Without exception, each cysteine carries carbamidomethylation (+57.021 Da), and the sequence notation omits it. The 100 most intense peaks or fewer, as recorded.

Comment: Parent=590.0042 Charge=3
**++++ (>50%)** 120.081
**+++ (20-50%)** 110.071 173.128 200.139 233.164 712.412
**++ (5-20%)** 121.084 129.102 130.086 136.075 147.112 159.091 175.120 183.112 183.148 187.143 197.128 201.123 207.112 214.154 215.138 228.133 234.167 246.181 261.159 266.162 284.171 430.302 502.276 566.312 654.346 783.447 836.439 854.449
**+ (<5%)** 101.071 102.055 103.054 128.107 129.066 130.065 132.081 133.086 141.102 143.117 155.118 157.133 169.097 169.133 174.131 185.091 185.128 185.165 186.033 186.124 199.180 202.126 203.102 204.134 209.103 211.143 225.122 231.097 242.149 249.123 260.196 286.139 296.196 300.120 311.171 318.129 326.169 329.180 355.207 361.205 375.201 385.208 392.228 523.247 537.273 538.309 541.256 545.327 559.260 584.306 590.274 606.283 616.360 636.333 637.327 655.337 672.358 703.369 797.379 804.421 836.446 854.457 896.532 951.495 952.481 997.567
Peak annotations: {"147.112": "y1 +K", "284.171": "y2 +H", "355.207": "y3 +A", "502.276": "y4 +F", "712.412": "y6 +PL", "783.447": "y7 +A", "392.228": "y7^2+", "896.532": "y8 +I", "242.149": "b2 +QL", "672.358": "b6", "129.102": "y1-18", "130.086": "y1-17", "266.162": "y2-18", "225.122": "b2-17", "326.169": "b3-17", "541.256": "b5-18", "654.346": "b6-18", "854.457": "b8-18", "101.071": "a1", "214.154": "a2", "300.120": "int. TES-18", "318.129": "int. TES", "102.055": "immonium E", "110.071": "immonium H", "120.081": "immonium F", "121.084": "immonium F M+1"}
Peptide: QLTESLVTIAPLFAHK (99%)
Monoisotopic mass: 1766.9931 Da
Precursor mass error: -1.3 ppm
Matched intensity: 43%
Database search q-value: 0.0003
Residues whose order the peaks leave open: Q1-L2, T3-L6, V7-T8, P11-L12

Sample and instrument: The enzyme used for digestion was trypsin. Instrument of acquisition: Q Exactive. Note that fragments of known charge are reported as if singly charged.